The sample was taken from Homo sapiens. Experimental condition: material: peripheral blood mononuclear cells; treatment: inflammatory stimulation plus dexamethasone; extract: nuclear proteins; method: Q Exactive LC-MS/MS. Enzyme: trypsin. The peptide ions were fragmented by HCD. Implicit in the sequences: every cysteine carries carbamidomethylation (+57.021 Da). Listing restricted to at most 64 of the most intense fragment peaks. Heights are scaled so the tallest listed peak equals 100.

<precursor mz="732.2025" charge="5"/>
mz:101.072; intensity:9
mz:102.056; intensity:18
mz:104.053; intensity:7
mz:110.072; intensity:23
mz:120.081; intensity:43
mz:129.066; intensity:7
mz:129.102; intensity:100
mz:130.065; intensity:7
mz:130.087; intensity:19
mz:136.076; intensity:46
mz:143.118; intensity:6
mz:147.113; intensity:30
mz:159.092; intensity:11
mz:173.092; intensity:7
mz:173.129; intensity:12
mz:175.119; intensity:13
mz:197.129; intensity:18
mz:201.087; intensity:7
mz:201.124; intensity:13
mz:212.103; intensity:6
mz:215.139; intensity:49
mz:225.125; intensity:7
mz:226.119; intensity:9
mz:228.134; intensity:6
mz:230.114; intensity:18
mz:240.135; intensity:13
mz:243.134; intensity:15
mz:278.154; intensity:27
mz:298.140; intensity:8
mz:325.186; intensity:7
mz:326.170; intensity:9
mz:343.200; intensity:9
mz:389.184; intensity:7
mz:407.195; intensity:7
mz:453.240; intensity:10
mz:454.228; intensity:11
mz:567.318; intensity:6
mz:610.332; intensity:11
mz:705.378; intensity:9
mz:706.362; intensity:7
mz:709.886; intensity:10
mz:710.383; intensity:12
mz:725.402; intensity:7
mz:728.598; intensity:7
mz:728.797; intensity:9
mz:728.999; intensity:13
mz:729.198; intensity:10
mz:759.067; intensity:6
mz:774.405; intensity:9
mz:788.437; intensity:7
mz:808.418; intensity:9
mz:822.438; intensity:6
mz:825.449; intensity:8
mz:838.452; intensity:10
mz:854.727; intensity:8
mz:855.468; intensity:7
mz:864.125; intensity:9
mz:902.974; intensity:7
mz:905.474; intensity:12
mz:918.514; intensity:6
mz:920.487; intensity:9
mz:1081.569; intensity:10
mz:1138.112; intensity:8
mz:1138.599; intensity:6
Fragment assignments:
y1 147.113
y2 278.154
y3 407.195
y8 920.487
y13²⁺ 774.405
y14²⁺ 838.452
y15²⁺ 902.974
y21³⁺ 825.449
b2 243.134
y1-H2O 129.102
y1-NH3 130.087
y3-H2O 389.184
b2-H2O 225.125
b3-H2O 326.170
b4-H2O 454.228
b5-H2O 567.318
b16-NH3²⁺ 918.514
a1 102.056
a2 215.139
parent-H2O⁵⁺ 728.598
parent-NH3⁵⁺ 728.797
int LTQ-H2O 325.186
int LTQ 343.200
immonium Q 101.072
immonium M 104.053
parent-NH3⁵⁺ isotope 728.999
parent-NH3⁵⁺ 2nd isotope 729.198
Likeliest peptide: ELTQIKQKVDSLLENLEKIEKEQSKQAVEMK
How sure: good, 90%
Alternatives: nothing close
Chemical formula: C158H274N42O54S | Calculated mass: 3655.9706 Da | Precursor mass error: +1.5 ppm | Bonds covered: 9 of 30 | Source protein: Heterogeneous nuclear ribonucleoproteins C1/C2 (HNRNPC, P07910) | Neutral mass: 3655.976 Da